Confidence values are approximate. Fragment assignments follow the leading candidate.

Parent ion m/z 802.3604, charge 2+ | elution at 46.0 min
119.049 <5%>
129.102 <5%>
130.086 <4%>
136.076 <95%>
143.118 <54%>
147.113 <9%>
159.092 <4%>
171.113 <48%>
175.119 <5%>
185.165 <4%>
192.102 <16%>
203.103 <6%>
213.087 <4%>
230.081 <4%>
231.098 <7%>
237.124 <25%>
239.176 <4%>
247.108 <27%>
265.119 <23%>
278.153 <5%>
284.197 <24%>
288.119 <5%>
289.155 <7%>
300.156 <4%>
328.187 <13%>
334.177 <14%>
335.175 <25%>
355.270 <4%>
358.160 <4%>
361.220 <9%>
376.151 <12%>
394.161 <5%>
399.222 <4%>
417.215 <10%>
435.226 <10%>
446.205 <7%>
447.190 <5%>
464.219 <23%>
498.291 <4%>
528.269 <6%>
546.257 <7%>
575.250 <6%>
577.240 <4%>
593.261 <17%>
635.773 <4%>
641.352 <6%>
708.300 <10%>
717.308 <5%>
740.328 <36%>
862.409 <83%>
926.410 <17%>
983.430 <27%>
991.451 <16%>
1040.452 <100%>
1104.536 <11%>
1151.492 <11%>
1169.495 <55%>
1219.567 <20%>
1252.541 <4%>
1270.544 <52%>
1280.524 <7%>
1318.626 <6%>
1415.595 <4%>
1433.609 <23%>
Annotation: 1040.452 is y9 | 136.076 is imm(Y) | 1169.495 is y10 | 143.118 is a2 | 1270.544 is y11 | 171.113 is b2 | 740.328 is y6 | 983.430 is y8 | 247.108 is int. YT-H2O | 237.124 is int. YT-CO | 335.175 is y3 | 265.119 is int. YT | 464.219 is y4 | 1433.609 is y12 | 926.410 is y7 | 593.261 is y5 | 334.177 is b3 | 376.151 is int. YTE-H2O | 1151.492 is y10-H2O | 708.300 is y12-H2O 2+ | 417.215 is b4-H2O | 435.226 is b4 | 147.113 is y1 | 546.257 is b5-H2O | 446.205 is y4-H2O | 231.098 is int. TE | 575.250 is y5-H2O | 203.103 is int. TE-CO | 447.190 is y4-NH3 | 278.153 is y2 | 129.102 is y1-H2O | 288.119 is int. TEG | 394.161 is int. YTE | 717.308 is y12 2+ | 1415.595 is y12-H2O | 159.092 is imm(W) | 635.773 is y11 2+ | 213.087 is int. TE-H2O | 1252.541 is y11-H2O | 130.086 is y1-NH3
Possible identities:
- AVYTEGGWFEEGMK	0.99
Modified residues: none
Share of listed intensity explained: 75%
Protein: Lethal(3)malignant brain tumor-like protein 2 (L3MBTL2, Q969R5)
Location: 420-433
Taxon: Homo sapiens

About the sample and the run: The sample under study is from Homo sapiens. Digestion of the proteins employed trypsin. Fragmentation = HCD.